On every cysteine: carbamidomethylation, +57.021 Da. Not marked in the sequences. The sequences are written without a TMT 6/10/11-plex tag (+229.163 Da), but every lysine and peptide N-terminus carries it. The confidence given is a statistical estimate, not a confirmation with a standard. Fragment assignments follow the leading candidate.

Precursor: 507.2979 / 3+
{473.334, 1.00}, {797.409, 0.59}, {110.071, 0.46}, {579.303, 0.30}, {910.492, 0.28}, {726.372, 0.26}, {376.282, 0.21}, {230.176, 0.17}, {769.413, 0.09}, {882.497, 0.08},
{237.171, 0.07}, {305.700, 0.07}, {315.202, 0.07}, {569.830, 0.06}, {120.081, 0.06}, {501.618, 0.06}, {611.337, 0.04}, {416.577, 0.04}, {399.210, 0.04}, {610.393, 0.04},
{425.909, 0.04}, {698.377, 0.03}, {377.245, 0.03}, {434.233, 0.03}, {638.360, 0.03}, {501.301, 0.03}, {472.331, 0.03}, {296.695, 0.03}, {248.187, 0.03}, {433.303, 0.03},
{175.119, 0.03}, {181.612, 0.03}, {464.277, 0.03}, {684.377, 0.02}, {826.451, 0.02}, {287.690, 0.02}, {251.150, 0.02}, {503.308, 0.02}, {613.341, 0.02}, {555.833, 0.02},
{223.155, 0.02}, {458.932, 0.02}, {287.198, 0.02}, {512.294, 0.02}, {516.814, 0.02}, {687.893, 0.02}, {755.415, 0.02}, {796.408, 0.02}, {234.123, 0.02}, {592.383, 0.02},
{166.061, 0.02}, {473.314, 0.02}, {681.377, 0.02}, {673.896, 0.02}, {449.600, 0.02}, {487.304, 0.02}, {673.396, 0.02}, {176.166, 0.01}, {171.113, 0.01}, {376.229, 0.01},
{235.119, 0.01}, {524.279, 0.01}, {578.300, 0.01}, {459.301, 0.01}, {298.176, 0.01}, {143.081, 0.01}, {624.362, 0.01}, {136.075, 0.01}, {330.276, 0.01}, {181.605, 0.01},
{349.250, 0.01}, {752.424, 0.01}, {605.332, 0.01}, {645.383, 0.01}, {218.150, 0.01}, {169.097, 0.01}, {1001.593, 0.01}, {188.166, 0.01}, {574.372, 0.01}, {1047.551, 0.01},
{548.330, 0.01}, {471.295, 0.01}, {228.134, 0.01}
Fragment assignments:
ion	m/z
y1 +K	376.282
y2 +P	473.334
y2++	237.171
y3 +H	610.393
y3++	305.700
y6++ +FAL	471.295
b1 +F	377.245
b2 +S	464.277
b3 +D	579.303
b4 +F	726.372
b5 +A	797.409
b6 +L	910.492
b7 +H	1047.551
b7++	524.279
y3-H2O	592.383
a1	349.250
a4	698.377
a5	769.413
a6	882.497
parent-H2O+++	501.301
parent-NH3+++	501.618
imm H	110.071
imm F	120.081
Interpretation: FSDFALHPK
Estimated probability: 99%
Modifications: only the fixed ones; Monoisotopic mass: 1518.8600 Da; Intensity explained: 73%; Backbone bonds with an ion: 8 of 8; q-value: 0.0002; From protein: ATP-dependent RNA helicase RhlB (rhlB, Q8XAT4); Protein positions: 11-19; Species: Escherichia coli; Neutral mass: 1518.872 Da; Residues the ladder does not order: none

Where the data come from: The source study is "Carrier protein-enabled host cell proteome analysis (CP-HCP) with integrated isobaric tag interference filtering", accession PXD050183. Sample source (organism): Escherichia coli. Sample conditions: strain: DH5-alpha; material: cell lysate digest; medium: LB broth. Proteins were digested with trypsin. Recorded with HCD fragmentation (instrument: Orbitrap Fusion).